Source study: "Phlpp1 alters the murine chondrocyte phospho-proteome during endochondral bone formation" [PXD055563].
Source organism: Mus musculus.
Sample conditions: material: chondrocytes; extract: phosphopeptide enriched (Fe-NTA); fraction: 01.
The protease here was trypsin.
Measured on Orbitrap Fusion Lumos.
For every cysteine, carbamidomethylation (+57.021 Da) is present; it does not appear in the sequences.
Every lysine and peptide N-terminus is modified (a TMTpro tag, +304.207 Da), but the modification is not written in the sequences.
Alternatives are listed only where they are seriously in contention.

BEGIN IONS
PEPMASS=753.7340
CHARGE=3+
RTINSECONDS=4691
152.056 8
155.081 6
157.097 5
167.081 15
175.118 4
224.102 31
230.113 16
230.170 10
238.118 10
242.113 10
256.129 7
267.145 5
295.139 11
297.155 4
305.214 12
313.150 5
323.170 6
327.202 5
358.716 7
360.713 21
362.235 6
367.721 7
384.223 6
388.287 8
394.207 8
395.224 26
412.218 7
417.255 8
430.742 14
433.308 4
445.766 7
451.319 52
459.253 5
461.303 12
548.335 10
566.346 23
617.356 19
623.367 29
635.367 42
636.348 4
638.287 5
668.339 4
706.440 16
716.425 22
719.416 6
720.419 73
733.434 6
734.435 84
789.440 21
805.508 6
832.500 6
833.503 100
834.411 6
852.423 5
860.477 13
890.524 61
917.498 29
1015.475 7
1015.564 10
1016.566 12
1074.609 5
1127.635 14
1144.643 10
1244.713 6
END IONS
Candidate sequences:
#1 GVSSVVGPSAVGAS(ph)PGDK, 99%
Chemical formula: C82[13C]14H162N21[15N]4O34P
Intensity explained: 81%
Species: Mus musculus
Peak labels: {"b6": 833.503, "b5": 734.435, "y4": 720.419, "b7": 890.524, "y1": 451.319, "b4": 635.367, "GPS-H2O internal": 224.102, "y3": 623.367, "y7-H3PO4": 917.498, "y5-H3PO4 2+": 395.224, "y2": 566.346, "b5-H2O": 716.425, "y5-H3PO4": 789.440, "y4 2+": 360.713, "b4-H2O": 617.356, "a5": 706.440, "y6-H3PO4 2+": 430.742, "b10-H2O": 1127.635, "y6-H3PO4": 860.477, "cleaved tag": 305.214, "y8-H3PO4": 1016.566, "b2": 461.303, "PSA-H2O internal": 238.118, "b3": 548.335, "GPS internal": 242.113, "PSA internal": 256.129, "PSAVG internal": 412.218, "y7": 1015.475, "GP internal": 155.081, "b11": 1244.713, "a6": 805.508, "b1": 362.235, "GPSA internal": 313.150, "y7-H3PO4 2+": 459.253, "VG internal": 157.097, "b9": 1074.609, "a2": 433.308, "y11-H3PO4 2+": 636.348}